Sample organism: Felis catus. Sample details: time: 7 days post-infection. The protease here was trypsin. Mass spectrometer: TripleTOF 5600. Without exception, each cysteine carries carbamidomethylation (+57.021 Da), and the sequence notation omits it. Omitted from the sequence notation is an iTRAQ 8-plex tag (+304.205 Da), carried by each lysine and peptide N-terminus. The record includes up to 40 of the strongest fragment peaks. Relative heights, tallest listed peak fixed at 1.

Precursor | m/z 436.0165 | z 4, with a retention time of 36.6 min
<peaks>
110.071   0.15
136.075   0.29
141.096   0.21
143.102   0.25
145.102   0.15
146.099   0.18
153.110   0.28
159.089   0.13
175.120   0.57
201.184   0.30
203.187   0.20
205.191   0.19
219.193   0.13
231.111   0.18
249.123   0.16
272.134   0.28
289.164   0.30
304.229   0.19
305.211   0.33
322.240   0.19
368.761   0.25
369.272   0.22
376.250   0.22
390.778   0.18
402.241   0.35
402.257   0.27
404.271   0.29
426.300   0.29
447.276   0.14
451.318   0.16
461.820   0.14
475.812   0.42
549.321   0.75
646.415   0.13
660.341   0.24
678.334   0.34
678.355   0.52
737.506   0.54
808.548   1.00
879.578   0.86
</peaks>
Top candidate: KAAALEFLNR (confidence 0.99)
Modifications: only the fixed ones
Monoisotopic mass: 1740.0508 Da
Precursor error: -8.0 ppm
Organism: Felis catus
Neutral mass: 1740.037 Da
Residues the ladder does not order: none
Marked peaks: y1 175.120, y2-NH3 272.134, y2 289.164, whole tag 305.211, y3 402.241, b4++ 475.812, y4 549.321, y5-H2O 660.341, y5 678.355, b1 737.506, b2 808.548, b3 879.578